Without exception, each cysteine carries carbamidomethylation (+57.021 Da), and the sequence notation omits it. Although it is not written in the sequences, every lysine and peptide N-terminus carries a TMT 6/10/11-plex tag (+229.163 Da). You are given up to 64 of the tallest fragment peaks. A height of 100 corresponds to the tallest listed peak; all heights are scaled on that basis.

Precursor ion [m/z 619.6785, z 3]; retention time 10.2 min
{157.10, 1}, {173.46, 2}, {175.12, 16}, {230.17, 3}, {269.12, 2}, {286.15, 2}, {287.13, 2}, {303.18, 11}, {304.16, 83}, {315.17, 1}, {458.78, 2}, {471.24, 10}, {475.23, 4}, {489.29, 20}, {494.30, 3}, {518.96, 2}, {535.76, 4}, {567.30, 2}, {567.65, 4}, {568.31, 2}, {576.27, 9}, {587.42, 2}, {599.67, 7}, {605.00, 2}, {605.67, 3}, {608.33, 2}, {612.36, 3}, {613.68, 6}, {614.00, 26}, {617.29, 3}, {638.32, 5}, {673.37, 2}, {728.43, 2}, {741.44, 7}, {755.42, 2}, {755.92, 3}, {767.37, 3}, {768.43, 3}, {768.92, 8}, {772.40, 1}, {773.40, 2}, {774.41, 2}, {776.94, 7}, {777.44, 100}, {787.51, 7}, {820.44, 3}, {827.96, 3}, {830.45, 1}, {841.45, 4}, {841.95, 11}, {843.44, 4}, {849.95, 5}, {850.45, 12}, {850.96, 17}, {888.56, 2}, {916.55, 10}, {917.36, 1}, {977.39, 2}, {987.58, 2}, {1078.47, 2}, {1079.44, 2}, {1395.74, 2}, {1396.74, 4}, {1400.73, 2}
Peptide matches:
- KAEEAPRPTDER [0.99]
Order not fixed by the main ion series: A2-E3, P6-R7, P8-D10
Peak assignments:
{157.10, 1} = unknown, {173.46, 2} = unknown, {175.12, 16} = y1, {230.17, 3} = cleaved tag, {269.12, 2} = unknown, {286.15, 2} = y2-H2O, {287.13, 2} = y2-NH3, {303.18, 11} = unknown, {304.16, 83} = y2, {315.17, 1} = unknown, {458.78, 2} = b4(2+), {471.24, 10} = y8(2+), {475.23, 4} = unknown, {489.29, 20} = unknown, {494.30, 3} = b5(2+), {518.96, 2} = unknown, {535.76, 4} = y9(2+), {567.30, 2} = unknown, {567.65, 4} = unknown, {568.31, 2} = unknown, {576.27, 9} = unknown, {587.42, 2} = b1, {599.67, 7} = unknown, {605.00, 2} = unknown, {605.67, 3} = unknown, {608.33, 2} = unknown, {612.36, 3} = b7-NH3(2+), {613.68, 6} = parent-H2O(3+), {614.00, 26} = parent-NH3(3+), {617.29, 3} = y5, {638.32, 5} = unknown, {673.37, 2} = unknown, {728.43, 2} = unknown, {741.44, 7} = unknown, {755.42, 2} = unknown, {755.92, 3} = unknown, {767.37, 3} = unknown, {768.43, 3} = b10-H2O(2+), {768.92, 8} = b10-NH3(2+), {772.40, 1} = unknown, {773.40, 2} = unknown, {774.41, 2} = unknown, {776.94, 7} = unknown, {777.44, 100} = b10(2+), {787.51, 7} = b3, {820.44, 3} = unknown, {827.96, 3} = unknown, {830.45, 1} = unknown, {841.45, 4} = unknown, {841.95, 11} = b11(2+), {843.44, 4} = unknown, {849.95, 5} = unknown, {850.45, 12} = unknown, {850.96, 17} = unknown, {888.56, 2} = unknown, {916.55, 10} = b4, {917.36, 1} = unknown, {977.39, 2} = unknown, {987.58, 2} = b5, {1078.47, 2} = unknown, {1079.44, 2} = unknown, {1395.74, 2} = unknown, {1396.74, 4} = unknown, {1400.73, 2} = unknown

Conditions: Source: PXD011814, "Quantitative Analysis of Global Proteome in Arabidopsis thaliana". Sample: Arabidopsis thaliana. Sample conditions: material: seedling. Proteins were proteolysed with trypsin. Fragment spectra were generated by HCD and measured on Q Exactive.